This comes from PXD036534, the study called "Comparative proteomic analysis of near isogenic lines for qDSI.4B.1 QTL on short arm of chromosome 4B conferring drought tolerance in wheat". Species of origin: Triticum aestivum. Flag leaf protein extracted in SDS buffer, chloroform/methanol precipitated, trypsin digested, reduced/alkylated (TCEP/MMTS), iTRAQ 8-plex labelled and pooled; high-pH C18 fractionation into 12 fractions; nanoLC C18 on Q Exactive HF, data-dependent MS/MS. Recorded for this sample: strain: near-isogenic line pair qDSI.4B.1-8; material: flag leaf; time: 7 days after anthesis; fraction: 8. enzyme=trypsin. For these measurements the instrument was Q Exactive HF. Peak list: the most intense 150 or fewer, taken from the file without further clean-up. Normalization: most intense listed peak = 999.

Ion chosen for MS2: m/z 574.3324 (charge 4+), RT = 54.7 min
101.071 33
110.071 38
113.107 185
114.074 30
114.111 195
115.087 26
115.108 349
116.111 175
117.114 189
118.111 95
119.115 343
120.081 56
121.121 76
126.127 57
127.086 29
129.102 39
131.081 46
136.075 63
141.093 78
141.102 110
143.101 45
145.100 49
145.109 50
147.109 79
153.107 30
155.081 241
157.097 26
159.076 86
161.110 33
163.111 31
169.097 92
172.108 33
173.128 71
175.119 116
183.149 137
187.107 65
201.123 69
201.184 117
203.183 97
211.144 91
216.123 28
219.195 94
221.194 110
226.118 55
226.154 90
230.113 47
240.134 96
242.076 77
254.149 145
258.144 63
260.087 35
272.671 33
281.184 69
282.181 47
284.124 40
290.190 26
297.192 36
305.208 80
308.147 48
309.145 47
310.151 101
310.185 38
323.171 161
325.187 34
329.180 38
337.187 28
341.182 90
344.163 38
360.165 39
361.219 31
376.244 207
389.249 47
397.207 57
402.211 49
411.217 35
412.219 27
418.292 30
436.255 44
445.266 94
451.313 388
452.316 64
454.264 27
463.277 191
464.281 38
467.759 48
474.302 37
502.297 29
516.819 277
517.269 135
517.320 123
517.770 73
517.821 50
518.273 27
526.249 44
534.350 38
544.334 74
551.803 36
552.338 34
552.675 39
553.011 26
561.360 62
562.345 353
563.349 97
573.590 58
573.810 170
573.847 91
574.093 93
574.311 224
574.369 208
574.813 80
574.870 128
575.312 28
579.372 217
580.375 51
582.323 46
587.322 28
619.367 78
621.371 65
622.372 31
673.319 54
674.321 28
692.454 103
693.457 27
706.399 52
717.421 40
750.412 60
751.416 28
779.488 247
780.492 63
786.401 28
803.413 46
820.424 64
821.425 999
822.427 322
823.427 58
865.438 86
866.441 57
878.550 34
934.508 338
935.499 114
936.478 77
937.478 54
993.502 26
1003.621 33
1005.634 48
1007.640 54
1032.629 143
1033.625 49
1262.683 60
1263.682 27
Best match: (itraq8)-ASVGSDIVSAAPGVSLQK(itraq8)
Estimated confidence: 99%
Other candidates: none in contention
Calculated monoisotopic mass: 2293.3103 Da
Error: -4.3 ppm
Matched intensity: 62%
Order not fixed by the main ion series: V8-A10, P12-G13
Fragment matches: y_1 451.313, y_2 579.372, y_2^2+ 290.190, y_3 692.454, y_4 779.488, y_5 878.550, y_7 1032.629, y_7^2+ 516.819, y_8^2+ 552.338, b_1 376.244, b_2 463.277, b_3 562.345, b_4 619.367, b_5 706.399, b_6 821.425, b_7 934.508, b_11 1262.683, y_2-H2O 561.360, b_2-H2O 445.266, b_3-H2O 544.334, b_6-H2O 803.413, a_3 534.350, int PG-CO 127.086, int VG-CO 129.102, int SA-CO 131.081, int AP-CO 141.102, int PG 155.081, int VG 157.097, int SA 159.076, int AP 169.097, int SL-CO 173.128, int SV 187.107, int SL 201.123, int APG 226.118, int SAA 230.113, int AAP 240.134, int GSD-H2O 242.076, int PGV 254.149, int VSA 258.144, int GSD 260.087, int APGV 325.187, int SLQ 329.180, int PGVS 341.182, int PGVSL 454.264, int PGVSLQ 582.323, imm Q 101.071, tag ion 305.208, reporter ion 113.107, reporter ion 114.111, reporter ion 115.108, reporter ion 116.111, reporter ion 117.114, reporter ion 118.111, reporter ion 119.115, reporter ion 121.121, y_1 13C 452.316, b_2 13C 464.281, y_7^2+ 13C 517.320, y_7^2+ 13C2 517.821, b_3 13C 563.349, y_2 13C 580.375, y_3 13C 693.457, y_4 13C 780.492, b_6 13C 822.427, b_6 13C2 823.427, y_7 13C 1033.625, b_11 13C 1263.682